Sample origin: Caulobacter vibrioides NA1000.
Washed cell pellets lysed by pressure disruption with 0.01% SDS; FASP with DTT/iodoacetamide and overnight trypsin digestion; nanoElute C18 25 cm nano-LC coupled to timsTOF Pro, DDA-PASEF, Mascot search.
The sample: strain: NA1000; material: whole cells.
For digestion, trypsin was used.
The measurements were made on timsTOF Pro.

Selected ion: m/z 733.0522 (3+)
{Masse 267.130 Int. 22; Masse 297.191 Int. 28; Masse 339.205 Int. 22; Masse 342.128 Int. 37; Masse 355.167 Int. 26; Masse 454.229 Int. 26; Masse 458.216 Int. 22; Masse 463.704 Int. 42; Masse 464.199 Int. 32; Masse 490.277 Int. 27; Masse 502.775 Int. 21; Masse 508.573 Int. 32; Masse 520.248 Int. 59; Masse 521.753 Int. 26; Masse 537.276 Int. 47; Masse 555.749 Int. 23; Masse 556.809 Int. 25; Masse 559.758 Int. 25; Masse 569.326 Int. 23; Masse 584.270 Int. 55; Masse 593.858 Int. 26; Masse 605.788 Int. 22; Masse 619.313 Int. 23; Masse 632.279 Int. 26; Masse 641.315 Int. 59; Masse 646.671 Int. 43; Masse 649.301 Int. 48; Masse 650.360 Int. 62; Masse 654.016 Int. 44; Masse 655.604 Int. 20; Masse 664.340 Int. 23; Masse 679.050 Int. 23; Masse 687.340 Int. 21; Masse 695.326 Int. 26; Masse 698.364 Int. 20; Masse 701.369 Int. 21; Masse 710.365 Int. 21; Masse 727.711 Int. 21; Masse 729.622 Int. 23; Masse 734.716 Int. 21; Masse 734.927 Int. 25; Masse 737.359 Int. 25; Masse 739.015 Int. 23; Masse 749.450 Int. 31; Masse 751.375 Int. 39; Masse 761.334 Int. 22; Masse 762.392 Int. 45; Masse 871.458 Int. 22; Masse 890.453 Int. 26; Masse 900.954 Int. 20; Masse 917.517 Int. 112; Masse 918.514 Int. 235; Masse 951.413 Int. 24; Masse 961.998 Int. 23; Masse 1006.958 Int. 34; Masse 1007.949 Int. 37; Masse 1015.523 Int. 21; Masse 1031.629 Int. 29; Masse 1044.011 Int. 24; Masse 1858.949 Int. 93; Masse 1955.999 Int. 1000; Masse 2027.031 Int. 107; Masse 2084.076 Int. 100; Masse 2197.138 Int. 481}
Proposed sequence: LGAPEDFATQHLPAVLGSFAR
Confidence: fairly high
Next best: none close
PTMs: none
Chemical formula: C100H153N27O29
Calculated mass: 2196.1328 Da
Intensity explained: 57%
Bonds covered: 8 of 20
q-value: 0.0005
Protein match: Transcriptional regulator CztR (cztR, A0A0H3CDL3)
Residues: 99-119
Explained peaks:
m/z 339.21: b4
m/z 342.13: internal PED
m/z 520.25: y5-NH3
m/z 537.28: y5
m/z 584.27: b11++
m/z 650.36: y6
m/z 917.52: y9
m/z 1858.95: y17
m/z 1956.00: y18
m/z 2027.03: y19
m/z 2084.08: y20
m/z 2197.14: precursor